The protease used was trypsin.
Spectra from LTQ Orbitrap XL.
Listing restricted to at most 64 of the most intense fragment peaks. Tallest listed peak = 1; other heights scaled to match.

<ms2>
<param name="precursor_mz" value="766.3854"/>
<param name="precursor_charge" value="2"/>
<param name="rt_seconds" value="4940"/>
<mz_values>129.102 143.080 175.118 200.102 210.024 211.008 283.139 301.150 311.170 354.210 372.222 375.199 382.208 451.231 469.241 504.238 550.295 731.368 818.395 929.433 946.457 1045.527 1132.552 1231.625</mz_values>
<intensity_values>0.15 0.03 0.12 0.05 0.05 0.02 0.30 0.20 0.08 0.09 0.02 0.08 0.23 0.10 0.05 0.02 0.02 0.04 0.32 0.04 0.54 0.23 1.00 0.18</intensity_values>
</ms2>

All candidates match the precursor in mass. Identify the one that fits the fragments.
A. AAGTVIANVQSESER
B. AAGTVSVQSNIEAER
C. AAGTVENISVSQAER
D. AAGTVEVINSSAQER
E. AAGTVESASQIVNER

Candidate B: AAGTVSVQSNIEAER. b and y ions matched: 6 for A, 12 for B, 7 for C, 6 for D and 6 for E.

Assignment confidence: confident, 99%
Fragment assignments: 175.118 y1 +R; 375.199 y3 +AE; 504.238 y4 +E; 731.368 y6 +NI; 818.395 y7 +S; 946.457 y8 +Q; 1045.527 y9 +V; 1132.552 y10 +S; 1231.625 y11 +V; 143.080 b2 +AA; 200.102 b3 +G; 301.150 b4 +T; 929.433 y8-17; 283.139 b4-18; 382.208 b5-18; 469.241 b6-18